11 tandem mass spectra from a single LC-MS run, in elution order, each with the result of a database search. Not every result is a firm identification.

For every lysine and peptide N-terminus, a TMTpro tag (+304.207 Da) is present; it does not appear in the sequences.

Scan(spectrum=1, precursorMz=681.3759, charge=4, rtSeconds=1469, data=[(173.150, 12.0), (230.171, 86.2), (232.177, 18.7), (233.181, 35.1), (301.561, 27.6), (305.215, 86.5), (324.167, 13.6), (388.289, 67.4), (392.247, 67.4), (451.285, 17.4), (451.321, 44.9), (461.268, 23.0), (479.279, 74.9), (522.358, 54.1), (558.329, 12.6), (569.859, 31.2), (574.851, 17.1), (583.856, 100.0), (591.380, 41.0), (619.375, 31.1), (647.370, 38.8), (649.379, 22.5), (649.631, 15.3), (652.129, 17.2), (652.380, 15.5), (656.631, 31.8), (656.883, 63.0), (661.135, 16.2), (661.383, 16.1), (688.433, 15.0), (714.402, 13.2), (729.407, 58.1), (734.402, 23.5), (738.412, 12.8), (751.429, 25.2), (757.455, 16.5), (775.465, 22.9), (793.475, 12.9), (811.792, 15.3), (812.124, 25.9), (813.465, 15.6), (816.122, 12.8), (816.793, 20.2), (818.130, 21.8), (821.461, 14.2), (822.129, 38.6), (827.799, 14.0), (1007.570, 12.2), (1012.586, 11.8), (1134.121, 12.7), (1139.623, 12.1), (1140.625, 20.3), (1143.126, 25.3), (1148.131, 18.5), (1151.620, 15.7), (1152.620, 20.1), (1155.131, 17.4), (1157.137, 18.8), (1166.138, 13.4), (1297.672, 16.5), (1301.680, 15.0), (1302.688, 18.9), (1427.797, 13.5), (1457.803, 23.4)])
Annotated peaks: y1 +K 451.321 | y2 +A 522.358 | b1 +S 392.247 | b2 +S 479.279 | b4 +PA 647.370 | b5 +S 734.402 | b6^2 +K 583.856 | y3-H3PO4 591.380 | y5-H3PO4 775.465 | y12-H3PO4 1457.803 | y12-H3PO4^2 729.407 | b2-H2O 461.268 | b6-H2O^2 574.851 | b8-NH3^2 652.380 | a2 451.285 | a4 619.375 | prec-H3PO4^4 656.631 | internal-PASK 688.433 | tag ion 305.215 | prec-H3PO4^4 isotope 656.883
Hits:
* SSPASKPGSTPSRPSS[+79.9663]AK selected as M+1 (toss-up)
* SSPASKPGSTPS[+79.9663]RPSSAK selected as M+1 (long shot)
* SSPASKPGST[+79.9663]PSRPSSAK selected as M+1 (long shot)
The peaks do not settle the modification site.
Measured neutral mass: 2721.474 Da (M+1 peak)

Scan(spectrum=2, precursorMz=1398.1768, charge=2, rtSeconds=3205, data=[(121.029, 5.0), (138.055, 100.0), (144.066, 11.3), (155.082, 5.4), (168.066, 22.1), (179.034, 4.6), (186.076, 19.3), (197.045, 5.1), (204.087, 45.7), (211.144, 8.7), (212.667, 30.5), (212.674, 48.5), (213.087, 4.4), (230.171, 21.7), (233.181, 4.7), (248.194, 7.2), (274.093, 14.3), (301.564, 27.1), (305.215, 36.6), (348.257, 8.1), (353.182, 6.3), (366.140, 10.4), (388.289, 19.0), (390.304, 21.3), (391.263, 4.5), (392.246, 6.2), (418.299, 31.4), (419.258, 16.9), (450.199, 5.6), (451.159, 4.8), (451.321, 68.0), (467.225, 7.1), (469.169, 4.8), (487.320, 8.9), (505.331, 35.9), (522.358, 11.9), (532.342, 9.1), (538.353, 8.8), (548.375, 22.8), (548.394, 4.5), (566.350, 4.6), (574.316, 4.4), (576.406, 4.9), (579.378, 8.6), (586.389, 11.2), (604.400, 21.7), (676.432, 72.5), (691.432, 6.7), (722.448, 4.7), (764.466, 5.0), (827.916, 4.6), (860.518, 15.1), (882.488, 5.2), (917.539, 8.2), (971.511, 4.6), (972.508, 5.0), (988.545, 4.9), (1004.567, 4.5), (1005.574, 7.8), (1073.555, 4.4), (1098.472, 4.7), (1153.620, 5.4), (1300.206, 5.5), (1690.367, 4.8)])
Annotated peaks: y1 +K 451.321 | y2 +A 522.358 | y3 +G 579.378 | y4 +P 676.432 | y6 +PS 860.518 | y7 +G 917.539 | y8 +S 1004.567 | b1 +L 418.299 | b2 +S 505.331 | b3 +V 604.400 | b4 +S 691.432 | b2-H2O 487.320 | b3-H2O 586.389 | a1 390.304 | a3 576.406 | tag ion 305.215 | y8 isotope 1005.574
Hits:
* LSVSS[+79.9663]NDTQESGNSSGPSPGAK selected as M+1 (toss-up)
* LSVSSNDTQES[+79.9663]GNSSGPSPGAK selected as M+1 (long shot)
* LSVSSNDT[+79.9663]QESGNSSGPSPGAK selected as M+1 (long shot)
* LSVSSNDTQESGNS[+79.9663]SGPSPGAK selected as M+1 (long shot)
The peaks do not settle the modification site.
Measured neutral mass: 2794.339 Da (M+1 peak)

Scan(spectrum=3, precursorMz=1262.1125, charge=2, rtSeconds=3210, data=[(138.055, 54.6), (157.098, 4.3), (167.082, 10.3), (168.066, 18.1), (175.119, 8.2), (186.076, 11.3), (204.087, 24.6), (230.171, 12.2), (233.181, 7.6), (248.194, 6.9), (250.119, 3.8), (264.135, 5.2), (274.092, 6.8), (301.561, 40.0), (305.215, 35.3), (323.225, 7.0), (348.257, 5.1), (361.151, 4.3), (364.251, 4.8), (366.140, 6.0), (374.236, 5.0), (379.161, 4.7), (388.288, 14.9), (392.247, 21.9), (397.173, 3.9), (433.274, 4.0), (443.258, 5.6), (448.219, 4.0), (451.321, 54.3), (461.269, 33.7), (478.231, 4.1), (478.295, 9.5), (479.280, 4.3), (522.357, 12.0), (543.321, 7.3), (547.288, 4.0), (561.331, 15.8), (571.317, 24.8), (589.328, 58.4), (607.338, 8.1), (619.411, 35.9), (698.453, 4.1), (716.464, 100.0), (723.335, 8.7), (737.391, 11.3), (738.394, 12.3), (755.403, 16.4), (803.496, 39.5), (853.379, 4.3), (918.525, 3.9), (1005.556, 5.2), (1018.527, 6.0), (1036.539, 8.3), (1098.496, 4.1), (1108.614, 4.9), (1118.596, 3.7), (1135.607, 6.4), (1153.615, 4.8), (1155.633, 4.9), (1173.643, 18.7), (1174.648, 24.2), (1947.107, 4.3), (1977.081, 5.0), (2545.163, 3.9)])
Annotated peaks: y1 +K 451.321 | y2 +A 522.357 | y3 +P 619.411 | y4 +P 716.464 | y5 +S 803.496 | y6 +D 918.525 | y7 +S 1005.556 | y9 +PA 1173.643 | b1 +S 392.247 | b2 +S 479.280 | b3 +Q 607.338 | y4-H2O 698.453 | y9-H2O 1155.633 | b2-H2O 461.269 | b3-H2O 589.328 | b5-H2O 853.379 | a1 364.251 | internal-DSPP 397.173 | tag ion 305.215 | y9 isotope 1174.648
Hits:
* SSQPS[+79.9663]PTT[+79.9663]VPASDSPPAK selected as M+1 (likely)
* SSQPS[+79.9663]PT[+79.9663]TVPASDSPPAK selected as M+1 (long shot)
The peaks do not settle the modification site.
Measured neutral mass: 2522.210 Da (M+1 peak)

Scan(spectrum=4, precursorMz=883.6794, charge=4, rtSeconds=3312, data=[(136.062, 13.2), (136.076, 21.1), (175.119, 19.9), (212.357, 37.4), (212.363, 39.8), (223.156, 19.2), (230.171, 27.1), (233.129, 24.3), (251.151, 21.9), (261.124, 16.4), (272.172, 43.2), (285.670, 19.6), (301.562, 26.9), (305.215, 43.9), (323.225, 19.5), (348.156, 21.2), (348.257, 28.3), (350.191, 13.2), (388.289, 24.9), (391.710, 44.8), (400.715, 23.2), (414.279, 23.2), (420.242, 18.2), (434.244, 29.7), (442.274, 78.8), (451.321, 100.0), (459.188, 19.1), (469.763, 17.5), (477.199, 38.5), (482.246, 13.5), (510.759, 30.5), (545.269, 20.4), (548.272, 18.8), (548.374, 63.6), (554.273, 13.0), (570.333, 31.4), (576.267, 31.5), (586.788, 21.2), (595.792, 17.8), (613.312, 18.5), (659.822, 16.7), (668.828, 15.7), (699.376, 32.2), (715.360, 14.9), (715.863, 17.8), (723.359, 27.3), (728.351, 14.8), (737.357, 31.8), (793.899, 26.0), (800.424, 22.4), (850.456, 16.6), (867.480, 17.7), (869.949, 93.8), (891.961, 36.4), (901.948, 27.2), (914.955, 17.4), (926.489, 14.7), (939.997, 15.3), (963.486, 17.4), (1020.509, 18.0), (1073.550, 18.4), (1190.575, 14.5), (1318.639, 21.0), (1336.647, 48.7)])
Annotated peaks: y1 +R 175.119 | y2 +P 272.172 | b1 +H 442.274 | b2 +Q 570.333 | b2^2 285.670 | b3 +E 699.376 | b3^2 350.191 | b4 +T 800.424 | b4^2 400.715 | b5 +Y 963.486 | b5^2 482.246 | b6 +G 1020.509 | b6^2 510.759 | b7^2 +S 554.273 | b9 +TQ 1336.647 | b9^2 668.828 | b10^2 +H 737.357 | b11^2 +L 793.899 | y8-CH4SO 867.480 | b4-H2O^2 391.710 | b9-H2O 1318.639 | b9-H2O^2 659.822 | b10-H2O^2 728.351 | b13-H2O^2 914.955 | a1 414.279 | internal-HL-CO 223.156 | internal-PY-CO 233.129 | internal-HL 251.151 | internal-PY 261.124 | Y immonium 136.076 | tag ion 305.215
Hits:
* HQETYGSTQHLPYS[+79.9663]EVVTSAPGTM[+15.9949]TRPR selected as M+1 (long shot)
* HQETYGSTQHLPYSEVVT[+79.9663]SAPGTM[+15.9949]TRPR selected as M+1 (long shot)
* HQETYGSTQHLPYSEVVTS[+79.9663]APGTM[+15.9949]TRPR selected as M+1 (long shot)
* HQETYGSTQHLPYSEVVTSAPGTM[+15.9949]T[+79.9663]RPR selected as M+1 (long shot)
The peaks do not settle the modification site.
Measured neutral mass: 3530.688 Da (M+1 peak)

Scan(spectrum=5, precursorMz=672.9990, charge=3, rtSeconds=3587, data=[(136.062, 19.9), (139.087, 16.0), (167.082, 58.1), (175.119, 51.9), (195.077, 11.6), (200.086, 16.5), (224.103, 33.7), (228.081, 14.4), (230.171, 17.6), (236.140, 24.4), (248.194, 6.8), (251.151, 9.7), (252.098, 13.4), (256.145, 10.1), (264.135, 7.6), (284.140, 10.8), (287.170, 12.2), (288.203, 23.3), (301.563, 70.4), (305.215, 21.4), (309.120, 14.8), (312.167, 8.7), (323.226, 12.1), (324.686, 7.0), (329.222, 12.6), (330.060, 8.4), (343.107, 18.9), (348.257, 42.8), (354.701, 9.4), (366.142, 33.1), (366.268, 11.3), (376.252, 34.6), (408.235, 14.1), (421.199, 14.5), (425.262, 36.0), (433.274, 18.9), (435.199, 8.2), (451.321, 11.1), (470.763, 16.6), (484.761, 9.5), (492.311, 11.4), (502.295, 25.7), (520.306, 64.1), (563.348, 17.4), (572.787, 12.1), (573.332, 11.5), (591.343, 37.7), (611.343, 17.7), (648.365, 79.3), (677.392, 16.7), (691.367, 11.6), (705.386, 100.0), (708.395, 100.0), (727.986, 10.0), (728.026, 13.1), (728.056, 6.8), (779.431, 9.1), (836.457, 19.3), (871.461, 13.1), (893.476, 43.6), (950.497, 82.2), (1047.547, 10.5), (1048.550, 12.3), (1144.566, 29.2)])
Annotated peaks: y1 +R 175.119 | y2 +L 288.203 | y3 +H 425.262 | y4 +W 611.343 | y5 +P 708.395 | y5^2 354.701 | y6 +A 779.431 | y7 +G 836.457 | y8 +G 893.476 | y9 +G 950.497 | y10 +P 1047.547 | b1 +A 376.252 | b2 +G 433.274 | b3 +S 520.306 | b4 +A 591.343 | b5 +G 648.365 | b6 +G 705.386 | y3-NH3 408.235 | y5-NH3 691.367 | b3-H2O 502.295 | b4-H2O 573.332 | b8-H3PO4 871.461 | a1 348.257 | a3 492.311 | a4 563.348 | a6 677.392 | internal-HL 251.151 | internal-PW-CO 256.145 | internal-PW 284.140 | internal-PWH 421.199 | tag ion 305.215 | y10 isotope 1048.550
Hits:
* AGSAGGPS[+79.9663]PGGGAPWHLR selected as M+1 (near certain)
Molecular formula: C79[13C]7H132N25[15N]2O27P
Measured neutral mass: 2015.975 Da (M+1 peak)

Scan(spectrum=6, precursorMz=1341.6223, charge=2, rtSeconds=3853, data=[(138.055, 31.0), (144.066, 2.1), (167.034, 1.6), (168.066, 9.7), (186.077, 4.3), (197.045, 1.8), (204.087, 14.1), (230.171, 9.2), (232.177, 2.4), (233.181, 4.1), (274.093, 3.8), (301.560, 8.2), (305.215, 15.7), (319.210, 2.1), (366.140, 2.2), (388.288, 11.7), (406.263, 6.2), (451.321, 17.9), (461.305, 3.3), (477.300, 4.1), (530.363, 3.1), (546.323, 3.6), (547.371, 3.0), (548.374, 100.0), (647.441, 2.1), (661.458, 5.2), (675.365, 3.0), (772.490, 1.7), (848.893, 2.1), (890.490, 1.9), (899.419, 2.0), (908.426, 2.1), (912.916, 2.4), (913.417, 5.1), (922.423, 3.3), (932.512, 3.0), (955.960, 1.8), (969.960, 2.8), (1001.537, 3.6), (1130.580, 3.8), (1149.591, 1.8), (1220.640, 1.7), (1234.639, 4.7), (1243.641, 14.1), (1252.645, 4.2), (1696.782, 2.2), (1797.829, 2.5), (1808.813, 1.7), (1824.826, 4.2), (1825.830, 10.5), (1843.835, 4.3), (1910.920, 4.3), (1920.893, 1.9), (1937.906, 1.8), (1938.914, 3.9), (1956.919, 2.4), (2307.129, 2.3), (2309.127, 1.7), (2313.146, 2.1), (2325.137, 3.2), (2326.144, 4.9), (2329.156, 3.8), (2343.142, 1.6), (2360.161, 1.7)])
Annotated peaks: y1 +K 451.321 | y2 +P 548.374 | y3 +I 661.458 | b1 +T 406.263 | b2 +A 477.300 | y2-H2O 530.363 | y4-H2O 772.490 | b3-H3PO4 546.323 | b4-H3PO4 675.365 | b6-H3PO4 932.512 | tag ion 305.215
Hits:
* TAS[+79.9663]ETRSEGS[+79.9663]EYEEIPK selected as M+1 (long shot)
* TAS[+79.9663]ETRSEGSEY[+79.9663]EEIPK selected as M+1 (long shot)
* TAS[+79.9663]ETRS[+79.9663]EGSEYEEIPK selected as M+1 (long shot)
The peaks do not settle the modification site.
Measured neutral mass: 2681.230 Da (M+1 peak)

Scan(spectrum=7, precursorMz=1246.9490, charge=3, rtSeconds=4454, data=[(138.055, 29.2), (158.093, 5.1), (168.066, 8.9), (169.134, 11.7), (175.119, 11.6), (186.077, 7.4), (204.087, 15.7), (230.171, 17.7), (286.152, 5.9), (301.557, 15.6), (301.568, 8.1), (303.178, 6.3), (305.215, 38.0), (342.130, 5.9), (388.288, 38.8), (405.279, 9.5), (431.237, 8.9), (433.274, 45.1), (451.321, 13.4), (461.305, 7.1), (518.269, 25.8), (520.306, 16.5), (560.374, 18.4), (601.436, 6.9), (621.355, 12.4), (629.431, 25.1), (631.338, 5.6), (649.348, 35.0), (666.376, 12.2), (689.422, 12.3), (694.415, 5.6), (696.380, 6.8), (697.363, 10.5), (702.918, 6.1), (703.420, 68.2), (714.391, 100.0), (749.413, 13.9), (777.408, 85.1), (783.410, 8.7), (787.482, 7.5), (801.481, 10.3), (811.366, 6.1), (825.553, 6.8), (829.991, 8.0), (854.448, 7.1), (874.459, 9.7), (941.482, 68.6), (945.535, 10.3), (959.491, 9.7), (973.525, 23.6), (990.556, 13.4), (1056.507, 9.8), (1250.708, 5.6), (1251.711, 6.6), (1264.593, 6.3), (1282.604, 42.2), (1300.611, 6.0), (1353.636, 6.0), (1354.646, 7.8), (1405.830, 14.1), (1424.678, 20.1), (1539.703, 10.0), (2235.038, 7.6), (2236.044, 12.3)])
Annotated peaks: y1 +R 175.119 | y2 +Q 303.178 | y3 +Q 431.237 | y4 +S 518.269 | y6 +PV 714.391 | b1 +Q 433.274 | b2 +S 520.306 | b3 +E 649.348 | b4 +Q 777.408 | b5 +P 874.459 | b6 +V 973.525 | b7 +K 1405.830 | b7^2 703.420 | b9^2 +PV 801.481 | b10^2 +G 829.991 | y1-NH3 158.093 | y2-NH3 286.152 | y6-H2O 696.380 | y6-NH3 697.363 | y7-H3PO4 783.410 | y8-H3PO4 854.448 | y9-H3PO4 941.482 | y10-H3PO4 1056.507 | y12-H3PO4 1282.604 | y13-H3PO4 1353.636 | y14-H3PO4 1424.678 | y15-H3PO4 1539.703 | y22-H3PO4 2235.038 | b3-H2O 631.338 | b7-H2O^2 694.415 | a1 405.279 | a3 621.355 | a4 749.413 | a6 945.535 | internal-PED 342.130 | internal-PVK 629.431 | internal-PVKPV 825.553 | tag ion 305.215 | y13-H3PO4 isotope 1354.646 | y22-H3PO4 isotope 2236.044
Hits:
* QSEQPVKPVGPVMDDAAPEDSAS[+79.9663]PVSQQR selected as M+1 (near certain)
Molecular formula: C143[13C]14H256N39[15N]4O57PS
Measured neutral mass: 3737.825 Da (M+1 peak)

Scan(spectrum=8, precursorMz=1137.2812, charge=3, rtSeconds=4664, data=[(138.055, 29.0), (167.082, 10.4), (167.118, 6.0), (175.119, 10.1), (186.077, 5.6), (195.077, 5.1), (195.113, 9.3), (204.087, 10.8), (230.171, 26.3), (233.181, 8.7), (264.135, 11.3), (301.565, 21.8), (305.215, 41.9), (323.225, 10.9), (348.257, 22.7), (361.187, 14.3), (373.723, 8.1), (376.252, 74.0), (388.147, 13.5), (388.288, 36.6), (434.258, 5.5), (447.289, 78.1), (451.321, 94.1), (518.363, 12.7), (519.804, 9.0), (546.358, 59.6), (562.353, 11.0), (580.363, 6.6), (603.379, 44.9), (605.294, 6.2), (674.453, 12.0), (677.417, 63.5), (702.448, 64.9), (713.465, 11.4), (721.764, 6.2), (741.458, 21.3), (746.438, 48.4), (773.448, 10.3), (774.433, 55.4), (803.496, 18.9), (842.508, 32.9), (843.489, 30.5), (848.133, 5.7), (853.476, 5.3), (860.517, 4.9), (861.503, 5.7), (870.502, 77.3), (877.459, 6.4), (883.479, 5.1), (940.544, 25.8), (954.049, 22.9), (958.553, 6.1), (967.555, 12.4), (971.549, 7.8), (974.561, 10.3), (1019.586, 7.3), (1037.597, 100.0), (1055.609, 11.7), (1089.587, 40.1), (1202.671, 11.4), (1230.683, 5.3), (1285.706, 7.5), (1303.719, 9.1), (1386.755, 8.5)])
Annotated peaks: y1 +K 451.321 | y2 +E 580.363 | y3 +P 677.417 | b1 +A 376.252 | b2 +A 447.289 | b3 +V 546.358 | b4 +G 603.379 | b5 +V 702.448 | b6 +T 803.496 | b7 +G 860.517 | b8 +N 974.561 | b9 +D 1089.587 | b10 +I 1202.671 | b11 +T 1303.719 | y2-H2O 562.353 | y4-H3PO4 746.438 | y4-H3PO4^2 373.723 | y5-H3PO4 843.489 | y6-H3PO4 940.544 | y7-H3PO4 1037.597 | y12-H3PO4^2 954.049 | b7-H2O 842.508 | b11-H2O 1285.706 | b12-H2O 1386.755 | a1 348.257 | a3 518.363 | a5 674.453 | internal-PP-CO 167.118 | internal-PP 195.113 | internal-TGND 388.147 | internal-PPNK 741.458 | internal-PNKE 773.448 | internal-PPNKE 870.502 | internal-PPNKEP 967.555 | tag ion 305.215
Hits:
* AAVGVTGNDITTPPNKEPPPS[+79.9663]PEK selected as M+1 (near certain)
Molecular formula: C129[13C]21H246N31[15N]6O49P
Measured neutral mass: 3408.822 Da (M+1 peak)

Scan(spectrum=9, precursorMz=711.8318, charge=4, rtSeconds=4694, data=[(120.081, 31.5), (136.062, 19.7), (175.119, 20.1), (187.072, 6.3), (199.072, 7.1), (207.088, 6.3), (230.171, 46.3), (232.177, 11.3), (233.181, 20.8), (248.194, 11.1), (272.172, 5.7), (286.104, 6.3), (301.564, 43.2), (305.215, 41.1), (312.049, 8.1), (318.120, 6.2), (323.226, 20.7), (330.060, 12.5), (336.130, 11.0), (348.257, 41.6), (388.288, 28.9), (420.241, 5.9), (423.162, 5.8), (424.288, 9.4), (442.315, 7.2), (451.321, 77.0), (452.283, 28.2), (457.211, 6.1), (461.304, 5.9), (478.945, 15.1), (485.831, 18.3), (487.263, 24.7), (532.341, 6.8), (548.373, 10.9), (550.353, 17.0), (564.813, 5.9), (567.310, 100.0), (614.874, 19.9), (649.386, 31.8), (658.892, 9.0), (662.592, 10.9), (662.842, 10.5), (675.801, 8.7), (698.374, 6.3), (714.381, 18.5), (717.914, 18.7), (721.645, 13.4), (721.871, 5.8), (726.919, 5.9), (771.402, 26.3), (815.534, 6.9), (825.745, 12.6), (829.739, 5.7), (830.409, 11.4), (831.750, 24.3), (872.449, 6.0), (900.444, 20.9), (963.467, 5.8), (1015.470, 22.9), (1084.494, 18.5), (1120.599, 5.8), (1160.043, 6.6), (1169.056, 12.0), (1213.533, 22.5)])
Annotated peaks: y1 +K 451.321 | y2^2 +K 442.315 | y3^2 +S 485.831 | y4^2 +E 550.353 | y5^2 +E 614.874 | y6^2 +S[+79.9663] 698.374 | b1 +F 452.283 | b2 +D 567.310 | b3 +F 714.381 | b4 +G 771.402 | b5 +E 900.444 | b6 +D 1015.470 | y6-H3PO4^2 649.386 | y7-H3PO4^2 717.914 | b7-H3PO4 1084.494 | b8-H3PO4 1213.533 | b9-H3PO4^2 675.801 | a1 424.288 | a5 872.449 | internal-GE 187.072 | F immonium 120.081 | tag ion 305.215
Hits:
* FDFGEDS[+79.9663]EHS[+79.9663]EESKK selected as M+1 (near certain)
Molecular formula: C99[13C]21H184N22[15N]6O46P2
Measured neutral mass: 2843.298 Da (M+1 peak)

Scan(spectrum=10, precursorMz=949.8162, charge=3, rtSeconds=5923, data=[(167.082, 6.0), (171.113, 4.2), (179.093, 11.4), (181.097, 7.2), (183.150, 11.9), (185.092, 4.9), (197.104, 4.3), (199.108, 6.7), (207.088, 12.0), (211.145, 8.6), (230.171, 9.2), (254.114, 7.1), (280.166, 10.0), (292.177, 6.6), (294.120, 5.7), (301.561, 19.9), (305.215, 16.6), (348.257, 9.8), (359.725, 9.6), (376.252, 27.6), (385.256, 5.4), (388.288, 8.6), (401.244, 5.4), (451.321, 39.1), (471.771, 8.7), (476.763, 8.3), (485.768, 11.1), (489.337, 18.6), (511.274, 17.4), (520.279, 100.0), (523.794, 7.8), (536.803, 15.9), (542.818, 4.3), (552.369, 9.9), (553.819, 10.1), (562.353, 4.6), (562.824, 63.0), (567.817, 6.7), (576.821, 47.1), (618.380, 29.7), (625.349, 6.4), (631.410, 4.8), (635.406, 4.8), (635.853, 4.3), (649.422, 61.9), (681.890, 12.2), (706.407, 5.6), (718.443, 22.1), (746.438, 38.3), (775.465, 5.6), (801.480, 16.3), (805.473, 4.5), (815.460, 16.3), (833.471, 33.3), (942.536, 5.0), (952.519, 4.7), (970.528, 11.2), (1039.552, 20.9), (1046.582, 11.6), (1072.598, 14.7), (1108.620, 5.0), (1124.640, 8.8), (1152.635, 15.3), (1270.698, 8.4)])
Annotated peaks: y1 +K 451.321 | y2 +T 552.369 | y3 +P 649.422 | b1 +A 376.252 | b2 +L 489.337 | b3 +E 618.380 | b4 +Q 746.438 | b5 +S 833.471 | b6 +H 970.528 | b6^2 485.768 | y3-H2O 631.410 | y4-H3PO4 718.443 | y4-H3PO4^2 359.725 | b5-H2O 815.460 | b6-H2O 952.519 | b6-H2O^2 476.763 | b7-H3PO4 1039.552 | b7-H3PO4^2 520.279 | b8-H3PO4 1152.635 | b8-H3PO4^2 576.821 | b9-H3PO4^2 625.349 | b10-H3PO4^2 681.890 | a1 348.257 | a5 805.473 | a6 942.536 | internal-PS-H2O 167.082 | internal-PT-CO 171.113 | internal-PT-H2O 181.097 | internal-LP-CO 183.150 | internal-PS 185.092 | internal-PT 199.108 | internal-LP 211.145 | tag ion 305.215
Hits:
* ALEQSHS[+79.9663]LPLPTPSSTS[+79.9663]PTK selected as M+1 (likely)
* ALEQSHS[+79.9663]LPLPT[+79.9663]PSSTSPTK selected as M+1 (long shot)
The peaks do not settle the modification site.
Measured neutral mass: 2846.427 Da (M+1 peak)

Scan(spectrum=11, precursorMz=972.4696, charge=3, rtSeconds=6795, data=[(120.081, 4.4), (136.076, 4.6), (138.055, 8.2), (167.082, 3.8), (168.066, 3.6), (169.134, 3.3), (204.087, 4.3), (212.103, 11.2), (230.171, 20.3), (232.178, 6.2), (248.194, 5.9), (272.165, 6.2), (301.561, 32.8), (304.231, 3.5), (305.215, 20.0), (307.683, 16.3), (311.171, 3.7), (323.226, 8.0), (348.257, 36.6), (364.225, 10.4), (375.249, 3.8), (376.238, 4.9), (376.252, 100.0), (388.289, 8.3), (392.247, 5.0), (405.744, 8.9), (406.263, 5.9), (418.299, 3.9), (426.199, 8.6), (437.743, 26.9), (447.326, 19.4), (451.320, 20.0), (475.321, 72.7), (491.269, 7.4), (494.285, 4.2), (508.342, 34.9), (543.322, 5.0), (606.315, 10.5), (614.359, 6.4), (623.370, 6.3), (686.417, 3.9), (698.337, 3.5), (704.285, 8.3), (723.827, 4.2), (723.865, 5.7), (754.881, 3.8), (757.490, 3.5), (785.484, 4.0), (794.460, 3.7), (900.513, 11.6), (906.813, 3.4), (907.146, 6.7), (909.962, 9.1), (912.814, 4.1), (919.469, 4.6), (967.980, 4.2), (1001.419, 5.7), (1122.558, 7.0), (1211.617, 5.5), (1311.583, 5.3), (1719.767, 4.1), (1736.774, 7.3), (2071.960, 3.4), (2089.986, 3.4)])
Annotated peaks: y1 +K 451.320 | y2 +G 508.342 | y3 +D 623.370 | y6^2 +RSD 491.269 | y8 +TE 1211.617 | y8^2 606.315 | b1 +A 376.252 | b2 +V 475.321 | b4 +PN 686.417 | b5 +V 785.484 | b6 +D 900.513 | y10-H3PO4^2 698.337 | y11-H3PO4^2 754.881 | b16-H2O 2071.960 | a1 348.257 | a2 447.326 | a5 757.490 | internal-PN 212.103 | internal-VPN 311.171 | internal-PNVD 426.199 | tag ion 305.215
Hits:
* AVPNVDAGS[+79.9663]IIS[+79.9663]DTERSDDGK selected as M+1 (near certain)
Molecular formula: C103[13C]14H196N28[15N]4O49P2
Measured neutral mass: 2914.387 Da (M+1 peak)

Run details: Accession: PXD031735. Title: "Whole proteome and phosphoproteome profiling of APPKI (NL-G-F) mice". The sample originates from Mus musculus. The sample: material: brain. Cleaved with trypsin. Spectra from Q Exactive HF, fragmentation method HCD.